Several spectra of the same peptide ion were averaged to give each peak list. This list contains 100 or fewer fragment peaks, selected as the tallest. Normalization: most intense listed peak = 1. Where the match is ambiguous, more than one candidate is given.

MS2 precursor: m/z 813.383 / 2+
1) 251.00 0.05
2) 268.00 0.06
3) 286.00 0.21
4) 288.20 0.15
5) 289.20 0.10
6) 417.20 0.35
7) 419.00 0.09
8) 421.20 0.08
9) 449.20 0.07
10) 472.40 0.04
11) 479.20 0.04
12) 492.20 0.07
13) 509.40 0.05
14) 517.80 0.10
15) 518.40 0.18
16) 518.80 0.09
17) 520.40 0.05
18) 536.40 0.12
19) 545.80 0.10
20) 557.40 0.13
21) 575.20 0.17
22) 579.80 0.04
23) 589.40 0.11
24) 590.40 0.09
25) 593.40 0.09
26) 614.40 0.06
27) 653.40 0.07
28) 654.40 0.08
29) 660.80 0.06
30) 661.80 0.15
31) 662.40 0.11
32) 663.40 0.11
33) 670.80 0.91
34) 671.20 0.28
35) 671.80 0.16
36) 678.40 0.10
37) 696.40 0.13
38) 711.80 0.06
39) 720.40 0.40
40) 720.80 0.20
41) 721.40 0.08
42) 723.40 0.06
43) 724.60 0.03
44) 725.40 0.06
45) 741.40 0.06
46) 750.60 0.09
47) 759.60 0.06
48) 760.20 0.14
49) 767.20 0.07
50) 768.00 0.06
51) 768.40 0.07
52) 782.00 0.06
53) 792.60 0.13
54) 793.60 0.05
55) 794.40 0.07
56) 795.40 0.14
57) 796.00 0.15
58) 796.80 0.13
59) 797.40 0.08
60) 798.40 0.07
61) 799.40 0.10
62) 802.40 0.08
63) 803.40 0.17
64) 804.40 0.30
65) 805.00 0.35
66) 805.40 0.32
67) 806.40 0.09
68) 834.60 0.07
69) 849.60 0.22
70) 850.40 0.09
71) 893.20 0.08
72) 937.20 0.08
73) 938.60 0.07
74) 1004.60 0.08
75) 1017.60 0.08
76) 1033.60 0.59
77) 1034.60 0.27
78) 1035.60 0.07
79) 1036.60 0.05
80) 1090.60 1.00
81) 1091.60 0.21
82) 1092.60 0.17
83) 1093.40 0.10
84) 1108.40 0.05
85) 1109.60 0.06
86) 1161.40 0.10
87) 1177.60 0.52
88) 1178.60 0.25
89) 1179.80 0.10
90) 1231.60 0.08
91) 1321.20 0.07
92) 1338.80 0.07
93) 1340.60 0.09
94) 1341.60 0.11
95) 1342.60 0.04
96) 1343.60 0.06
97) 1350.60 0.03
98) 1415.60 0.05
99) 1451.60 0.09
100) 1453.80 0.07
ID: SVVYSGPSGNC[Carbamidomethyl]TEIR
Confidence in the match: 99%
Chemical formula: C67H108N20O25S
Matched intensity: 49%
Bonds covered: 12 of 14
Order not fixed by the main ion series: S1-V2, P7-S8
Ions assigned: 288.20 y2 | 417.20 y3 | 518.40 y4 | 678.40 y5 | 792.60 y6 | 849.60 y7 | 1033.60 y9 | 1090.60 y10 | 545.80 y10^2+ | 1177.60 y11 | 589.40 y11^2+ | 1340.60 y12 | 670.80 y12^2+ | 720.40 y13^2+ | 449.20 b4 | 536.40 b5 | 593.40 b6 | 834.60 b9 | 1108.40 b11 | 1338.80 b13 | 1451.60 b14 | 759.60 b8-H2O | 421.20 a4 | 804.40 precursor-H2O^2+ | 793.60 y6 isotope | 850.40 y7 isotope | 1034.60 y9 isotope | 1091.60 y10 isotope | 1178.60 y11 isotope

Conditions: The sample analysed here came from Danio rerio. Dissociation method: CID. Expect fragment mass errors of up to 0.5 m/z.